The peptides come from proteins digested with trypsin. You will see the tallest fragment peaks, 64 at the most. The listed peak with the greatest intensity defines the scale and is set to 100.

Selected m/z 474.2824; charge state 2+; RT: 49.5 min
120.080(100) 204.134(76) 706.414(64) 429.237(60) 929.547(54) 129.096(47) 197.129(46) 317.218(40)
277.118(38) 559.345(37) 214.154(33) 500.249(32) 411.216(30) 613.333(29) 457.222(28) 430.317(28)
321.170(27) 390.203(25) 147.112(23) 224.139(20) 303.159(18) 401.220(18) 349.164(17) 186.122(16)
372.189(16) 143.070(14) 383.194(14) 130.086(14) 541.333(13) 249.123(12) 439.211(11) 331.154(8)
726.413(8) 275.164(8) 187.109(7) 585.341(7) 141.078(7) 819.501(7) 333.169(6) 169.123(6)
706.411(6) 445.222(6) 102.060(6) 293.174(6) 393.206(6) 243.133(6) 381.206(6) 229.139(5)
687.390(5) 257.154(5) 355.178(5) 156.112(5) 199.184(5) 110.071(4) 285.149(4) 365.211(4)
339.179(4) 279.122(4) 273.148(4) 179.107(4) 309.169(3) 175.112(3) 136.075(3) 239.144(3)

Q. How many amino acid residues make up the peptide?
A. 8 residues.

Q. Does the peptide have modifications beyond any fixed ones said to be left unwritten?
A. No reportable modification.

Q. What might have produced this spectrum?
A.
1. QLFELLGK, 99%

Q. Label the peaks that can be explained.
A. 147.112 -> y1, 204.134 -> y2, 317.218 -> y3, 559.345 -> y5, 706.414 -> y6, 819.501 -> y7, 130.086 -> y1-17, 186.122 -> y2-18, 187.109 -> y2-17, 541.333 -> y5-18, 224.139 -> b2-18, 372.189 -> b3-17, 500.249 -> b4-18, 613.333 -> b5-18, 726.413 -> b6-18, 214.154 -> a2, 243.133 -> int(EL), 249.123 -> int(FE-28), 277.118 -> int(FE), 390.203 -> int(LFE), 120.080 -> immonium F

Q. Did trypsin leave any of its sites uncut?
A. No missed cleavages.

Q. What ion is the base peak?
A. That's immonium F at m/z 120.080, in other words the immonium ion of phenylalanine.

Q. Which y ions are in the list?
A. y1, y2, y3, y5, y6 and y7.